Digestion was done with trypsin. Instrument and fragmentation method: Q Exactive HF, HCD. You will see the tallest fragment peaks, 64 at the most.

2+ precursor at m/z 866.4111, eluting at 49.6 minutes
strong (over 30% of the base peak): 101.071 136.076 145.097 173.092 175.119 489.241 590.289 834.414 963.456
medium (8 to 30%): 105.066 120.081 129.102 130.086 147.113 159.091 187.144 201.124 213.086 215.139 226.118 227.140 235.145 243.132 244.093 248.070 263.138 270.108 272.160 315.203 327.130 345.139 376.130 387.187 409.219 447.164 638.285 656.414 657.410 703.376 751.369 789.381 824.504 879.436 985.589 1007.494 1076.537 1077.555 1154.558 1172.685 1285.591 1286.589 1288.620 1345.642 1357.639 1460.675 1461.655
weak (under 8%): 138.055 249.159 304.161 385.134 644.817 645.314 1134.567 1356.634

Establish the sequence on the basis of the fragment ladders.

With a charge of 2+, the precursor at m/z 866.4111 amounts to 1730.808 Da as a neutral molecule.

The y ladder begins at 19.018 (water plus a proton) and is read from the C-terminus:
y1 175.119: +156.101 = R
y2 304.161: +129.042 = E
y4 489.241: +185.080 = a gap consistent with A + N, or G + Q
y5 590.289: +101.048 = T
y6 703.376: +113.087 = L/I
y7 834.414: +131.038 = M
y8 963.456: +129.042 = E
y9 1076.537: +113.081 = L/I
y11 1288.620: +212.083 = a gap consistent with D + P
y12 1345.642: +57.022 = G
y13 1460.675: +115.033 = D
From the final y ion to the whole peptide (MH+): 271.14 = a gap consistent with D + R

Reading the b ions from the N-terminus, with a proton (1.007) as the start:
b2 173.092: +172.085 = a gap consistent with A + T
b3 272.160: +99.068 = V
b4 387.187: +115.027 = D

Sequence with mass gaps: <gap 172.085>VDG<gap 212.083>LEMLT<gap 185.080>ER. Mass does not tell L from I, so L stands for either.

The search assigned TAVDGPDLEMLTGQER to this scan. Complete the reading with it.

TA accounts for the 172.085 gap (calc. 172.085).
PD accounts for the 212.083 gap (calc. 212.080).
GQ accounts for the 185.080 gap (calc. 185.080).
The whole peptide comes to 1730.815 Da, against 1730.808 measured.

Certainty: near certain, 99%
Assignments: immonium Q at 101.071, a2 at 145.097, b2 at 173.092, y1 at 175.119, internal LT-CO at 187.144, internal PD at 213.086, internal LT at 215.139, internal LE at 243.132, internal DGP at 270.108, b3 at 272.160, y2 at 304.161, internal DGPD at 385.134, b4 at 387.187, y4 at 489.241, y5 at 590.289, y11 2+ at 644.817, y11 2+ M+1 at 645.314, y6 at 703.376, b8-H2O at 751.369, y7 at 834.414, y8 at 963.456, y9 at 1076.537, y11 at 1288.620, y12 at 1345.642, y13 at 1460.675